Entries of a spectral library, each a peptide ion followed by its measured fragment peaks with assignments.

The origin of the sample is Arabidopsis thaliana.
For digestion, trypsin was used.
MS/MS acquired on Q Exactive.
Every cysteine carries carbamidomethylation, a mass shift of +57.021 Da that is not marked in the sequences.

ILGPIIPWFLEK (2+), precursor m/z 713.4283
(819.439,100) (y6+)
(199.180,54) (a2+)
(155.081,41) (int GP)
(268.166,40) (int LGP)
(431.208,38) (int PWF)
(183.149,35) (int PI-CO)
(120.081,33) (imm F)
(284.140,30) (int PW)
(211.144,26) (int PI)
(127.087,21) (int GP-CO)
(932.529,20) (y7+)
(136.076,19)
(536.306,16) (y4+)
(544.291,14) (int IPWF)
(147.113,14) (y1+)
(240.170,14)
(129.103,14) (y1-H2O+)
(353.255,12) (a4+)
(227.175,12) (b2+)
(389.240,12) (y3+)
(673.335,11) (int PWFLE)
(175.120,10)
(1199.685,9) (y10+)
(159.092,7) (imm W)
(381.249,7) (b4+)
(256.145,7) (int PW-CO)
(516.297,5)
(258.146,5) (y2-H2O+)
(722.381,5) (y5+)
(104.054,3)
(201.123,3)
(276.156,3) (y2+)
(102.055,3) (imm E)
(130.086,3) (y1-NH3+)
(125.071,3)
(336.229,3)
(261.161,3) (int FL)
(565.332,1)
(143.118,1)
(466.341,1)
(545.287,1)
(101.072,1)
Reliability: high, 99%